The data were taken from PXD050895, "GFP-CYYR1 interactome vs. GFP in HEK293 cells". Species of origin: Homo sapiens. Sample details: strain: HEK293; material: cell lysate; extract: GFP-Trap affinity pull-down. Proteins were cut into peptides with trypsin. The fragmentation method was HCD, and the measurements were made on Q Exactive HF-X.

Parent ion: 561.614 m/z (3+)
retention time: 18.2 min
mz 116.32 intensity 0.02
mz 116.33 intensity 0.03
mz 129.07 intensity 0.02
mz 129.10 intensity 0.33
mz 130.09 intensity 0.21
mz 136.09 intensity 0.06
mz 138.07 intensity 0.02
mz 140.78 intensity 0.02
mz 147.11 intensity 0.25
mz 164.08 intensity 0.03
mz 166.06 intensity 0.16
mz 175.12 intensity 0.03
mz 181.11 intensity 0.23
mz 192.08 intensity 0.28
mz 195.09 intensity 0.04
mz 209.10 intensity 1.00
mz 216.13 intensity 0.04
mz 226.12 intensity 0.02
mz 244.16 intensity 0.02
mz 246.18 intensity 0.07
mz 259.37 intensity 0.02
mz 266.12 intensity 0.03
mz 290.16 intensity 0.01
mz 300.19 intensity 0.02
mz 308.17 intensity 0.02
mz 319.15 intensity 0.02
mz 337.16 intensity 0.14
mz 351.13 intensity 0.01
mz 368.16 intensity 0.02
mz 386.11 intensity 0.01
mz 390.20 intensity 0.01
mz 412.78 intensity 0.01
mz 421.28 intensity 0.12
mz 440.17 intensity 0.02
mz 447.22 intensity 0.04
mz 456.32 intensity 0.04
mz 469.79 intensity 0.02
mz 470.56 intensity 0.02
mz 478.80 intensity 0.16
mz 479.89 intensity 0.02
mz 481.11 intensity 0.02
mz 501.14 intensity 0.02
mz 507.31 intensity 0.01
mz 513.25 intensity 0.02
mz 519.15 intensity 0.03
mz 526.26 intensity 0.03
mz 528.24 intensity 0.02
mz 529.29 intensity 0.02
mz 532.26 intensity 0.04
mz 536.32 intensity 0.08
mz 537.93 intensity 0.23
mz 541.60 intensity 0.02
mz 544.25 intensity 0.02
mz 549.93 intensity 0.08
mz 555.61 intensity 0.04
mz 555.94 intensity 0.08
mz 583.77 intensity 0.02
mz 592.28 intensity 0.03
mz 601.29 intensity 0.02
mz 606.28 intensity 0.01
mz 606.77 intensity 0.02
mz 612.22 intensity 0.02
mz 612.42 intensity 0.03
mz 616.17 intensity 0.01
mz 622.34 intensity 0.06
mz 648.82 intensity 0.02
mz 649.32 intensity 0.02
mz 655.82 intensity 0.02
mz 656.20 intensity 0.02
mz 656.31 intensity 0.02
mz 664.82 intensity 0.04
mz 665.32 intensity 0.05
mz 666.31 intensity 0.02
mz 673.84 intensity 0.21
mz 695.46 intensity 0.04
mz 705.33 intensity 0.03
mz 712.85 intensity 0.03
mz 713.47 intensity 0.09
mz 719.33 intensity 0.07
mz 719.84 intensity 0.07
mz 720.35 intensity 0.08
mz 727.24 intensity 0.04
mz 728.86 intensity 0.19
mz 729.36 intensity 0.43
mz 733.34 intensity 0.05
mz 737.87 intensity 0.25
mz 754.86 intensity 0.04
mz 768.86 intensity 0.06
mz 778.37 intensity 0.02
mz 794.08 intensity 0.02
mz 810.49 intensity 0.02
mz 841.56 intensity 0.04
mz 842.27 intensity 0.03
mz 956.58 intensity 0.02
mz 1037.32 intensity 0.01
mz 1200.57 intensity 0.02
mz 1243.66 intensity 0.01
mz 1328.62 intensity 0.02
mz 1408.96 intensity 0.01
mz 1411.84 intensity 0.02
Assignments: 147.11 [y1] | 246.18 [y2] | 456.32 [y4] | 612.42 [y5] | 713.47 [y6] | 841.56 [y7] | 421.28 [y7^2] | 956.58 [y8] | 478.80 [y8^2] | 536.32 [y9^2] | 1243.66 [y11] | 622.34 [y11^2] | 673.84 [y12^2] | 737.87 [y13^2] | 537.93 [y14^3] | 209.10 [b2] | 337.16 [b3] | 440.17 [b4] | 612.22 [b6] | 727.24 [b7] | 842.27 [b8] | 719.33 [b13^2] | 768.86 [b14^2] | 129.10 [y1-H2O] | 130.09 [y1-NH3] | 695.46 [y6-H2O] | 412.78 [y7-NH3^2] | 469.79 [y8-H2O^2] | 665.32 [y12-NH3^2] | 728.86 [y13-H2O^2] | 729.36 [y13-NH3^2] | 319.15 [b3-H2O] | 181.11 [a2] | 555.61 [precursor-H2O^3] | 555.94 [precursor-NH3^3] | 266.12 [internal-HQ]
Best hit: AHQCGDDDKTRPLVK
Estimated confidence: secure
Mods: none | Molecular formula: C69H115N23O24S | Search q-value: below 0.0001 | Source protein: Telomerase RNA component interacting RNase (TRIR, Q9BQ61) | Taxon: Homo sapiens | Neutral mass: 1681.820 Da